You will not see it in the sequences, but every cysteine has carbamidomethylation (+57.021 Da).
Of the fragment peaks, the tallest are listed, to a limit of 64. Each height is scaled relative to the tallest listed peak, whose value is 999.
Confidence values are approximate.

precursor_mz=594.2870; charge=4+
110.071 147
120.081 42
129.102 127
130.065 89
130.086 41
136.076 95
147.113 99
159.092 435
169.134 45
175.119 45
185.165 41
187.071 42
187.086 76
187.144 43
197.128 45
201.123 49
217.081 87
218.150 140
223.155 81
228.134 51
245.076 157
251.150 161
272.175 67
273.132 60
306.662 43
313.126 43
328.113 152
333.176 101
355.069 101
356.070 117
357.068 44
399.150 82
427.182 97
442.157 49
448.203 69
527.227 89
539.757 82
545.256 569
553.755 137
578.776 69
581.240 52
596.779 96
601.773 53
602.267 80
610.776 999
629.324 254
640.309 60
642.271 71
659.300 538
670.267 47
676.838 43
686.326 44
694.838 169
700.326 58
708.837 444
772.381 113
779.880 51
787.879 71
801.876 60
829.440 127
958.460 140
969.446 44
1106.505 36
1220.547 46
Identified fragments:
y1	147.113
y2	218.150
y3	333.176
y4	448.203
y5	545.256
y5++	273.132
y6	659.300
y7	772.381
y8	958.460
b2	251.150
b4	527.227
b5	640.309
b8	969.446
b9	1106.505
b9++	553.755
b10	1220.547
b10++	610.776
b12++	708.837
b13++	801.876
y1-H2O	129.102
y1-NH3	130.086
y2-NH3	201.123
y6-NH3	642.271
y12-NH3++	694.838
b10-H2O++	601.773
b10-NH3++	602.267
b12-NH3++	700.326
a2	223.155
internal PV-CO	169.134
internal DA	187.071
internal PV	197.128
internal IN	228.134
internal PDD	328.113
internal PDDA	399.150
internal NPDD	442.157
immonium H	110.071
immonium W	159.092
Leading candidate: HLM[+15.9949]EISQNHNPVWINPDDAK
Reliability: 99%
Monoisotopic mass: 2373.1172 Da
Mass error: +0.7 ppm
Explained intensity: 73%
Backbone bonds with an ion: 14 of 19
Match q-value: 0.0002
Measured neutral mass: 2373.119 Da
Stretches of unproven order: H1-L2, M3-E4, S6-N8, P11-V12

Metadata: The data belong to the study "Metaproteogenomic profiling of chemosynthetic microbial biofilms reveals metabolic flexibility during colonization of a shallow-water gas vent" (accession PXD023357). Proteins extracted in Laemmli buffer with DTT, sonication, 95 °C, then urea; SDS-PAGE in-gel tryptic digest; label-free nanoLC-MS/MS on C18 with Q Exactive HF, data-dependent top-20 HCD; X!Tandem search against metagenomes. Recorded for this sample: organism: microbial mat metagenome (Epsilon- and Gammaproteobacteria); material: filamentous microbial biofilm; setting: shallow-water marine gas vent, about 3 m depth; extract: total protein, Laemmli buffer and urea, in-gel trypsin digest; method: label-free nanoLC-MS/MS, C18, Q Exactive HF, data-dependent acquisition. Enzymatic digestion was performed using trypsin.